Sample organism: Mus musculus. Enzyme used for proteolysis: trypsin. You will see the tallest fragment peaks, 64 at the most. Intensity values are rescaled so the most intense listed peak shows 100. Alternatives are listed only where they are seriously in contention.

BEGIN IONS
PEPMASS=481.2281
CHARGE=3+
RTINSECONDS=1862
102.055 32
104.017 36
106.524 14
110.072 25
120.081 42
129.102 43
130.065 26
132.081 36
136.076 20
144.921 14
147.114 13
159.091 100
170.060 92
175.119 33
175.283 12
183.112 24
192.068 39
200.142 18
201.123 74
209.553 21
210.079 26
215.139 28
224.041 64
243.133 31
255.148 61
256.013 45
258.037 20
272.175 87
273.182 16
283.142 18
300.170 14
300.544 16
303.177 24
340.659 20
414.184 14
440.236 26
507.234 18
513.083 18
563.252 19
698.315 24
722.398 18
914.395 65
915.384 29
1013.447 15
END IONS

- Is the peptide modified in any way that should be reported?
  Nope.

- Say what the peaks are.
  Imm-E (102.055), Imm-H (110.072), Imm-W (159.091), y1 (175.119), a2 (272.175), b2 (300.170), y2 (303.177), y5-H2O²⁺ (340.659), y6²⁺ (414.184), y3 (440.236), y8²⁺ (507.234), y5 (698.315), y7 (914.395)

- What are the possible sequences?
  WLEVSEEEHQR, probability 0.99